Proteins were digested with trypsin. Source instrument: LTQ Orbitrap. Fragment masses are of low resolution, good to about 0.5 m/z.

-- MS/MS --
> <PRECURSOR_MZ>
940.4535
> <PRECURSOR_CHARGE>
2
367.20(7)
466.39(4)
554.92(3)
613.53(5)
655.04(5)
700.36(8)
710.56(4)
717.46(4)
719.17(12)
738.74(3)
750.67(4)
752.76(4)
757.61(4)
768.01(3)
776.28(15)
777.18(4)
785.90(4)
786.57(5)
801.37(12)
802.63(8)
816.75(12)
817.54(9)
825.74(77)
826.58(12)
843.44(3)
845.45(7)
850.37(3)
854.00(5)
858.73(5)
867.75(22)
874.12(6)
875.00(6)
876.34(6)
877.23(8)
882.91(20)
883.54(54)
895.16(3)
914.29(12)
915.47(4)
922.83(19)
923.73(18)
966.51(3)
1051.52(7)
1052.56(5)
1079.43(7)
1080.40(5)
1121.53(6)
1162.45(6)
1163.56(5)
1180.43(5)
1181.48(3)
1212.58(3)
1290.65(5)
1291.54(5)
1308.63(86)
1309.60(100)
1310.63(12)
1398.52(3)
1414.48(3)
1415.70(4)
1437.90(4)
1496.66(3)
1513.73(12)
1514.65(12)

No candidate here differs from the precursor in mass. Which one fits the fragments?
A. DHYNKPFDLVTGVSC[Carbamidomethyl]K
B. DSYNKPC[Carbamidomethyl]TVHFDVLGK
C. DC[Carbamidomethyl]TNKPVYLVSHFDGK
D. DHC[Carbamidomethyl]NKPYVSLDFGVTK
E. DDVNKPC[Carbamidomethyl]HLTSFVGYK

Result: E, DDVNKPC[Carbamidomethyl]HLTSFVGYK. Matched b and y ion counts: 3 for A, 6 for B, 6 for C, 8 for D and 21 for E.

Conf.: 0.99
Peak assignments: y11 at 1308.63 | y14^2+ at 825.74 | y15^2+ at 882.91 | y13^2+ at 776.28 | b13 at 1513.73 | y8 at 914.29 | b13 isotope at 1514.65 | y7 at 801.37 | y12^2+ at 719.17 | y6 at 700.36 | y3 at 367.20 | b9 at 1079.43 | b10-H2O at 1162.45 | b10 at 1180.43 | b9 isotope at 1080.40 | y11-H2O at 1290.65 | y8 isotope at 915.47 | y4 at 466.39 | b13-NH3 at 1496.66 | b10 isotope at 1181.48 | b12 at 1414.48 | b8 at 966.51